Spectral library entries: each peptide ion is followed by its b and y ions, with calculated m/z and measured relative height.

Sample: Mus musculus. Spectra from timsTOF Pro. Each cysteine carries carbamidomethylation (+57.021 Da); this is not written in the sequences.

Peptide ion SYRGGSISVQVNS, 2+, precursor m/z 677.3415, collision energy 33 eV
* 319.161 53 <y3>
* 447.220 39 <y4>
* 608.279 59 <b6>
* 633.320 16 <y6>
* 721.363 100 <b7>
* 808.395 64 <b8>
* 907.463 40 <b9>
* 1035.522 66 <b10>

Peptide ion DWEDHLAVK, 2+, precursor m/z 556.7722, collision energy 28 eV
* 302.114 44 <b2>
* 317.218 37 <y3>
* 430.302 31 <y4>
* 431.156 57 <b3>
* 546.183 20 <b4>
* 567.361 46 <y5>
* 682.388 49 <y6>
* 683.242 26 <b5>
* 796.326 65 <b6>
* 811.431 100 <y7>
* 867.363 24 <b7>
* 966.432 34 <b8>

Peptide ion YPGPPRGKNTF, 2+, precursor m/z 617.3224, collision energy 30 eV
* 318.145 99 <b3>
* 415.198 90 <b4>
* 509.272 58 <y4>
* 566.293 100 <y5>
* 819.447 12 <y7>
* 853.468 33 <b8>
* 916.500 52 <y8>
* 967.511 26 <b9>
* 973.521 75 <y9>
* 1068.558 36 <b10>
* 1070.574 49 <y10>

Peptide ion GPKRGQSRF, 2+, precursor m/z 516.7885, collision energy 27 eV
* 322.187 74 <y2>
* 409.219 72 <y3>
* 439.278 54 <b4>
* 496.299 30 <b5>
* 537.278 37 <y4>
* 594.299 100 <y5>
* 624.358 49 <b6>
* 711.390 38 <b7>
* 867.491 7 <b8>
* 878.495 55 <y7>

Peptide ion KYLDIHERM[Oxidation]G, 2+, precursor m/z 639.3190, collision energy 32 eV
* 379.176 48 <y3>
* 405.250 25 <b3>
* 508.218 30 <y4>
* 520.277 10 <b4>
* 633.361 45 <b5>
* 645.277 40 <y5>
* 758.361 29 <y6>
* 770.420 18 <b6>
* 873.388 100 <y7>
* 899.462 25 <b7>
* 986.472 29 <y8>

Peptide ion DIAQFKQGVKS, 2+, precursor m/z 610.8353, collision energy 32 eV
* 300.155 64 <b3>
* 333.213 10 <y3>
* 390.235 61 <y4>
* 428.214 48 <b4>
* 518.293 7 <y5>
* 575.282 39 <b5>
* 646.388 35 <y6>
* 703.377 45 <b6>
* 793.457 64 <y7>
* 831.436 53 <b7>
* 888.457 43 <b8>
* 921.515 100 <y8>
* 987.526 41 <b9>
* 992.552 67 <y9>

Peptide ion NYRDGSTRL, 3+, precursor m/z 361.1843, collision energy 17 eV
* 389.251 73 <y3>
* 402.720 58 <y7++>
* 434.215 27 <b3>
* 475.726 45 <b8++>
* 476.283 52 <y4>
* 484.251 100 <y8++>
* 533.304 35 <y5>
* 549.242 14 <b4>
* 606.263 12 <b5>
* 648.331 34 <y6>

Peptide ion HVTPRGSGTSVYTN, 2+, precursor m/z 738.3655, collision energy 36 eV
* 338.182 100 <b3>
* 397.172 69 <y3>
* 591.336 82 <b5>
* 893.459 41 <b9>
* 980.491 54 <b10>
* 1079.559 54 <b11>

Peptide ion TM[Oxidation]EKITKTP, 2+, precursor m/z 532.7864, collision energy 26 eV
* 378.133 66 <b3>
* 506.228 63 <b4>
* 559.345 24 <y5>
* 619.312 64 <b5>
* 687.440 89 <y6>
* 720.360 58 <b6>
* 816.483 27 <y7>
* 848.455 100 <b7>
* 949.502 41 <b8>

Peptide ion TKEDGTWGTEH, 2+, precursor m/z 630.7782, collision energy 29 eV
* 359.193 49 <b3>
* 443.188 70 <y4>
* 474.219 100 <b4>
* 632.289 80 <b6>
* 902.364 51 <y8>
* 1031.406 56 <y9>

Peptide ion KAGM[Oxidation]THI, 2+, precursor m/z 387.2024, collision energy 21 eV
* 370.208 34 <y3>
* 404.196 50 <b4>
* 505.244 26 <b5>
* 517.244 20 <y4>
* 574.265 94 <y5>
* 642.303 11 <b6>
* 645.302 100 <y6>

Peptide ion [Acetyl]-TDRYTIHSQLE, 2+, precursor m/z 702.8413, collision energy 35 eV
* 389.203 44 <y3>
* 476.235 57 <y4>
* 578.257 8 <b4>
* 613.294 39 <y5>
* 679.305 56 <b5>
* 726.378 35 <y6>
* 792.389 63 <b6>
* 929.448 100 <b7>
* 990.489 17 <y8>
* 1016.480 39 <b8>

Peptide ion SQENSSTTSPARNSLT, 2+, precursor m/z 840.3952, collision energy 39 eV
* 345.140 100 <b3>
* 590.326 78 <y5>
* 758.416 53 <y7>
* 845.448 79 <y8>
* 922.375 71 <b9>

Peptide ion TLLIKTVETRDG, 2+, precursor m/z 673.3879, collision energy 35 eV
* 328.223 53 <b3>
* 347.167 39 <y3>
* 448.215 30 <y4>
* 569.402 27 <b5>
* 577.258 100 <y5>
* 670.450 35 <b6>
* 676.326 16 <y6>
* 769.518 30 <b7>
* 777.374 82 <y7>
* 905.469 72 <y8>
* 1018.553 7 <y9>